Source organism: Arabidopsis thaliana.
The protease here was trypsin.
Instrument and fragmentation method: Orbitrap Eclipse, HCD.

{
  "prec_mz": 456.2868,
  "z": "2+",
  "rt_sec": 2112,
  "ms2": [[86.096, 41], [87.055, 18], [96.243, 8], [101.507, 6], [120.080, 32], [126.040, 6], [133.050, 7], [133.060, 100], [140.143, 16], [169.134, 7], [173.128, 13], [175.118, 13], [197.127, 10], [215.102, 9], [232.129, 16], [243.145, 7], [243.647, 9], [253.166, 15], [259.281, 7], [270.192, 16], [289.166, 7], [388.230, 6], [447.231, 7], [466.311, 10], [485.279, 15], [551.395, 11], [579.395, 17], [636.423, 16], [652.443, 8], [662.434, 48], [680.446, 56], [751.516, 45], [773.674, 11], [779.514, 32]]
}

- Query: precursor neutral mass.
  910.559 Da; that is (m/z − 1.00728) times 2.

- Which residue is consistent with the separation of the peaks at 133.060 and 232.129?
  The gap equals 99.069 and corresponds to valine (V), which has a residue mass of 99.068.

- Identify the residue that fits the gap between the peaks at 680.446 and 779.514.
  The gap amounts to 99.068; the matching residue is valine (V) at residue mass 99.068.

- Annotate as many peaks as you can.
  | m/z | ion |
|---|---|
| 133.060 | y1 |
| 680.446 | b6 |
| 662.434 | b6-H2O |
| 751.516 | a7 |
| 86.096 | imm(L/I) |
| 779.514 | b7 |
| 87.055 | imm(N) |
| 579.395 | b5 |
| 232.129 | y2 |
| 270.192 | b2 |
| 253.166 | b2-NH3 |
| 197.127 | int(PV) |
| 466.311 | b4 |
| 215.102 | y2-NH3 |
| 169.134 | int(PV-CO) |

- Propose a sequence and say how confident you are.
  IRPVLTVN
Probability correct: 0.99
Not ruled out: none found

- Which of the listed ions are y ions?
  y1 and y2.